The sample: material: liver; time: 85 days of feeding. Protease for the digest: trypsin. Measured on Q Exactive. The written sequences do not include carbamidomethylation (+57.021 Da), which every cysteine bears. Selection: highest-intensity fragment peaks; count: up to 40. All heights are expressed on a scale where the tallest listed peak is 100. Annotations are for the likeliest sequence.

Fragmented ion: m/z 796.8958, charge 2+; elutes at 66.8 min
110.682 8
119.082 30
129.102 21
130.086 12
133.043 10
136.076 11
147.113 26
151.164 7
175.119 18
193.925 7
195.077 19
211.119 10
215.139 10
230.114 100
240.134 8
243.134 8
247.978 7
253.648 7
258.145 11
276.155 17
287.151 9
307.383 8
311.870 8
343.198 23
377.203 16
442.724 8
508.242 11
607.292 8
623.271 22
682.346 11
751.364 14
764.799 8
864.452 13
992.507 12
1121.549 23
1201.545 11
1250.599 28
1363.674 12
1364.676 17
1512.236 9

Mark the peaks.
y1-H2O = 129.102, y1-NH3 = 130.086, y1 = 147.113, int LE-CO = 215.139, b2 = 230.114, int LE = 243.134, y2-H2O = 258.145, y2 = 276.155, b3 = 343.198, y3 = 377.203, y4 = 508.242, y5 = 623.271, y11(2+) = 682.346, y6 = 751.364, y7 = 864.452, y8 = 992.507, y9 = 1121.549, y10 = 1250.599, y11 = 1363.674, y11 13C = 1364.676

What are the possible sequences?
TQLEEQLKDMTEK 99%

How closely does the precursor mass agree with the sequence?
m/z calculated: 796.8954. Resulting error: +0.4 ppm.